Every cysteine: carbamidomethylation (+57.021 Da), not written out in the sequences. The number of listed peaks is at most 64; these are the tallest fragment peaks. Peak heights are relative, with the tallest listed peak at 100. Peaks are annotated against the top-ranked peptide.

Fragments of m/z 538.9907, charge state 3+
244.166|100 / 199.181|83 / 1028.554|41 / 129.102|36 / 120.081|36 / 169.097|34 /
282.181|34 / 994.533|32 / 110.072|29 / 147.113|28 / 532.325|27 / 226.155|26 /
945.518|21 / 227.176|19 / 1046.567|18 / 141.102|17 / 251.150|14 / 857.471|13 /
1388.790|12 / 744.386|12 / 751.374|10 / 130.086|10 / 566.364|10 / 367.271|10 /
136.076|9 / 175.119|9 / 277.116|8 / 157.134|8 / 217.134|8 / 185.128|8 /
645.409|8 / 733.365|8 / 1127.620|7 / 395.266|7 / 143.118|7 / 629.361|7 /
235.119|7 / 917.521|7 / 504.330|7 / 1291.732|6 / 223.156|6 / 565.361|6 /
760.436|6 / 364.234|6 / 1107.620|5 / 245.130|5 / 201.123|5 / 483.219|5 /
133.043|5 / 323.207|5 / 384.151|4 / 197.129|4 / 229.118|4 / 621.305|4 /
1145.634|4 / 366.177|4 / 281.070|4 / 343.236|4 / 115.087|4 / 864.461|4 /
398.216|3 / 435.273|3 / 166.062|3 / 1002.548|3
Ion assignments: imm H = 110.072; y1-18 = 129.102; y1-17 = 130.086; internal PA-28 = 141.102; y1 = 147.113; internal AL-28 = 157.134; internal PA = 169.097; internal AL = 185.128; internal VP = 197.129; a2 = 199.181; internal TV = 201.123; internal IH-28 = 223.156; y2-18 = 226.155; b2 = 227.176; internal ID = 229.118; y2 = 244.166; internal IH = 251.150; internal LPA = 282.181; y3 = 343.236; internal LIH = 364.234; internal HID = 366.177; a4 = 367.271; b4 = 395.266; internal ALIH = 435.273; internal PALIH = 532.325; y6 = 629.361; internal PALIHI = 645.409; y7 = 744.386; y8 = 857.471; y9 = 994.533; y10 = 1107.620; y12 = 1291.732; y13 = 1388.790
Putative peptide: LLPALIHIDGQTVPK
Posterior probability: 99%
Mods: none; Molecular formula: C75H127N19O20; Calculated monoisotopic mass: 1613.9505 Da; Mass error: -0.1 ppm; Share of listed intensity explained: 69%; Bonds covered: 11 of 14; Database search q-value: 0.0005; Observed mass: 1613.950 Da; Cleavage: one end was not made by the enzyme

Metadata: The study's record names Spodoptera frugiperda and Trichoplusia ni. Proteolytic enzyme: trypsin. Where isotope peaks gave a fragment's charge, it was converted to its singly charged m/z.